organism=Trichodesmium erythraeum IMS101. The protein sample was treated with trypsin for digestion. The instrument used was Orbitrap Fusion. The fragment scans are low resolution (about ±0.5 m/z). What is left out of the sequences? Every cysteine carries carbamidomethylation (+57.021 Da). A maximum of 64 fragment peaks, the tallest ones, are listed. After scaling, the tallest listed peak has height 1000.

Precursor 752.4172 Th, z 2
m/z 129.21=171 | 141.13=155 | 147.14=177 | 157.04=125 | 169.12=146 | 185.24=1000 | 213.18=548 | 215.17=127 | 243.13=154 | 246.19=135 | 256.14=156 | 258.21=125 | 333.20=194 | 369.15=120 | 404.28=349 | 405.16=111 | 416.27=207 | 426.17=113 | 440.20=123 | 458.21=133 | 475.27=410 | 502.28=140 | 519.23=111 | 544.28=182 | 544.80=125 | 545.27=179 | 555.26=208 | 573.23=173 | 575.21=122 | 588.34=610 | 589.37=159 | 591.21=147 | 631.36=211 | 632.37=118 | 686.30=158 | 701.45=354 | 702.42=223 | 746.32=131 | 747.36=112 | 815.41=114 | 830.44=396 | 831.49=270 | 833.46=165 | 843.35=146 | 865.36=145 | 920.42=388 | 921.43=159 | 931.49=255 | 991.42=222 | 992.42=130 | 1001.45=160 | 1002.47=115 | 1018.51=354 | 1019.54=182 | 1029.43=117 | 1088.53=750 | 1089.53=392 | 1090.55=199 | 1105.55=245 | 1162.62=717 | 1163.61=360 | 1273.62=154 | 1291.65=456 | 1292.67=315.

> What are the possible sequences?
VLEGSSTEILAASVK
How sure: confident

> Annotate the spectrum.
y1 (147.14) | y2 (246.19) | y3 (333.20) | y4 (404.28) | y5 (475.27) | y6 (588.34) | y7 (701.45) | y8 (830.44) | y9 (931.49) | y10 (1018.51) | y11 (1105.55) | y12 (1162.62) | y13 (1291.65) | b2 (213.18) | b6 (573.23) | b10 (1029.43) | y11-17 (1088.53) | y13-18 (1273.62) | b6-18 (555.26) | a2 (185.24) | a5 or y5-17 (458.21) | y4 isotope (405.16) | y6 isotope (589.37) | y8 isotope (831.49) | y10 isotope (1019.54) | y11-17 isotope (1089.53) | y12 isotope (1163.61) | y13 isotope (1292.67)

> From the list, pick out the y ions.
y1, y2, y3, y4, y5, y6, y7, y8, y9, y10, y11, y12 and y13.